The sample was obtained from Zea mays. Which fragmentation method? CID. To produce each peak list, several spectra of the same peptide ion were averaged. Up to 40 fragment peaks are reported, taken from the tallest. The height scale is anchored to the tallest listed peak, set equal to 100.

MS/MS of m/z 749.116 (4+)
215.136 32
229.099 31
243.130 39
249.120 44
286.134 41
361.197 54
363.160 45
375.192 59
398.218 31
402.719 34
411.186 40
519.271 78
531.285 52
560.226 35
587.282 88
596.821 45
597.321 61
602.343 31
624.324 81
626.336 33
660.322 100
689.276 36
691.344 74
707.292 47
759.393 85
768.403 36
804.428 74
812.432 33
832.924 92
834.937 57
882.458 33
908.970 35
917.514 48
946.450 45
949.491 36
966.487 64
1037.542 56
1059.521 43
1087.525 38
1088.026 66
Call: ATNGDTFLGGEDFDNTLLEFLVSDFKK
Confidence: 60%
Fragment annotation: {"624.324": "y5+", "1088.026": "y19++ M+1", "834.937": "y14++", "707.292": "b7+", "1087.525": "y19++", "689.276": "b7-H2O+", "560.226": "b6+"}